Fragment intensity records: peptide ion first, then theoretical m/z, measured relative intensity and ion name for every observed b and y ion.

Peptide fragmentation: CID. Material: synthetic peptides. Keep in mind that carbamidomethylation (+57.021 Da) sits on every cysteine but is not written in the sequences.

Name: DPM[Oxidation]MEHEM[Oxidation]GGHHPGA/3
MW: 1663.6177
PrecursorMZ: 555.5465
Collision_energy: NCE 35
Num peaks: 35
191.098 1 y4^2
213.087 5 b2
244.129 25 y3
288.138 1 y6^2
316.649 1 y7^2
360.122 4 b3
379.136 1 b6^2
381.188 2 y4
390.166 3 y8^2
443.657 1 b7^2
454.688 9 y9^2
491.163 7 b4
517.175 100 b8^2
523.217 17 y10^2
574.196 3 b10^2
575.268 2 y6
587.738 38 y11^2
620.205 5 b5
632.290 6 y7
642.726 5 b11^2
653.259 51 y12^2
711.255 75 b12^2
726.776 15 y13^2
757.264 4 b6
759.782 2 b13^2
775.303 2 y14^2
779.325 6 y8
788.292 8 b14^2
886.307 1 b7
908.368 1 y9
1033.342 1 b8
1045.427 1 y10
1090.364 1 b9
1147.385 1 b10
1284.444 1 b11

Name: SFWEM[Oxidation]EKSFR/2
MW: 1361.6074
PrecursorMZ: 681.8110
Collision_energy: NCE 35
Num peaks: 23
235.108 4 b2
322.187 7 y2
407.200 4 y6^2
409.219 38 y3
421.187 8 b3
471.721 4 y7^2
477.705 1 b7^2
521.221 1 b8^2
537.314 30 y4
550.230 9 b4
564.761 100 y8^2
594.755 1 b9^2
638.295 10 y9^2
666.357 18 y5
697.265 3 b5
813.392 25 y6
826.308 8 b6
942.435 29 y7
954.403 5 b7
1041.435 5 b8
1128.514 18 y8
1188.503 4 b9
1275.583 1 y9

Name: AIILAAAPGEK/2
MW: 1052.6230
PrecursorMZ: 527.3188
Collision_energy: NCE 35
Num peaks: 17
251.137 1 y5^2
276.155 1 y2
286.656 1 y6^2
378.716 1 y8^2
482.334 58 b5
491.800 1 y10^2
501.267 69 y5
553.371 58 b6
572.304 100 y6
624.408 59 b7
643.341 97 y7
721.461 1 b8
756.425 66 y8
778.482 1 b9
869.509 36 y9
907.525 5 b10
982.593 1 y10

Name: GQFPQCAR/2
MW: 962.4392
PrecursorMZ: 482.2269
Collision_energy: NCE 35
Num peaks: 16
175.119 2 y1
186.087 34 b2
246.156 2 y2
267.626 1 y4^2
316.153 7 y5^2
333.156 41 b3
389.687 51 y6^2
406.187 4 y3
430.208 1 b4
453.716 1 y7^2
534.245 1 y4
558.267 2 b5
631.298 100 y5
718.298 2 b6
778.366 60 y6
789.335 3 b7

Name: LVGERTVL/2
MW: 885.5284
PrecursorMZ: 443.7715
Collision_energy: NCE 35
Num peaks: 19
132.102 2 y1
213.160 27 b2
231.170 1 y2
244.663 1 y4^2
270.181 1 b3
278.166 1 b5^2
328.690 1 b6^2
332.218 1 y3
337.695 1 y6^2
378.224 16 b7^2
387.229 1 y7^2
399.224 1 b4
488.319 2 y4
555.325 1 b5
617.362 1 y5
656.373 4 b6
674.383 100 y6
755.441 15 b7
773.452 3 y7

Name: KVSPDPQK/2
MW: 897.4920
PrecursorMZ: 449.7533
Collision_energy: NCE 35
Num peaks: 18
147.113 2 y1
206.631 1 b4^2
228.171 4 b2
244.129 4 y4^2
264.145 1 b5^2
275.171 1 y2
315.203 3 b3
336.172 1 y6^2
372.224 100 y3
376.701 3 b7^2
412.255 3 b4
487.251 2 y4
527.282 77 b5
584.304 6 y5
624.335 2 b6
671.336 26 y6
752.394 6 b7
770.404 21 y7

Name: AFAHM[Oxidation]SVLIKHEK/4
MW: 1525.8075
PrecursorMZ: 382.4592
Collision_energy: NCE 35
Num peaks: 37
138.410 1 y3^3
138.581 1 y2^2
147.113 2 y1
181.108 1 y4^3
207.111 1 y3^2
214.108 1 b4^2
219.113 8 b2
276.155 1 y2
289.520 1 y7^3
318.531 1 y8^3
327.700 1 y5^2
367.543 4 y9^3
372.207 1 b10^3
380.676 1 b7^2
413.214 5 y3
413.229 5 y10^3
427.209 1 b4
437.218 100 b8^2
460.908 3 b12^3
477.293 1 y8^2
485.931 31 y12^3
493.760 6 b9^2
541.309 1 y4
550.810 1 y9^2
557.807 1 b10^2
574.244 1 b5
619.340 1 y10^2
626.337 1 b11^2
654.393 1 y5
654.858 1 y11^2
661.276 1 b6
690.858 1 b12^2
728.392 1 y12^2
760.345 1 b7
767.477 1 y6
873.429 1 b8
986.513 1 b9

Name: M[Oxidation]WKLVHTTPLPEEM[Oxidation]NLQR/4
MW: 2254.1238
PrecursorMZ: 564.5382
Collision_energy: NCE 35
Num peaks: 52
175.119 5 y1
265.656 2 y4^2
271.148 1 b6^3
288.154 2 b4^2
303.178 19 y2
334.122 2 b2
339.174 11 y5^2
370.864 3 b9^3
403.695 14 y6^2
406.218 3 b6^2
416.262 13 y3
440.909 7 b11^3
462.217 3 b3
468.216 3 y7^2
483.923 14 b12^3
507.266 23 b8^2
516.743 23 y8^2
526.938 30 b13^3
527.928 13 y13^3
530.305 33 y4
555.792 85 b9^2
560.951 1 y14^3
573.285 3 y9^2
575.301 4 b4
575.949 12 b14^3
598.645 10 y15^3
612.334 100 b10^2
621.811 4 y10^2
641.344 7 y16^3
651.658 64 b16^3
672.335 10 y11^2
674.369 9 b5
677.340 23 y5
694.345 27 b17^3
703.370 7 y17^3
722.859 15 y12^2
725.382 59 b12^2
789.903 31 b13^2
791.388 5 y13^2
806.383 10 y6
811.428 1 b6
840.922 1 y14^2
863.421 10 b14^2
897.464 1 y15^2
912.476 3 b7
920.442 13 b15^2
935.425 3 y7
961.512 1 y16^2
976.984 2 b16^2
1013.524 2 b8
1032.478 1 y8
1223.661 1 b10

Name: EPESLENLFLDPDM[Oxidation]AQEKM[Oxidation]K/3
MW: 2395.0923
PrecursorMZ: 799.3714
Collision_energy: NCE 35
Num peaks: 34
227.103 1 b2
276.147 1 y4^2
294.148 1 y2
340.176 1 y5^2
356.145 1 b3
375.694 1 y6^2
422.243 1 y3
443.177 1 b4
449.212 2 y7^2
506.726 1 y8^2
551.286 1 y4
555.252 18 y9^2
556.261 5 b5
612.765 21 y10^2
669.307 22 y11^2
679.344 1 y5
685.304 1 b6
742.842 42 y12^2
750.381 1 y6
856.405 32 y14^2
897.417 1 y7
912.431 15 b8
920.926 100 y15^2
977.468 17 y16^2
1012.444 3 y8
1020.984 16 y17^2
1059.499 1 b9
1109.497 4 y9
1134.032 1 y19^2
1172.583 1 b10
1224.524 1 y10
1287.610 1 b11
1337.608 1 y11
1499.690 1 b13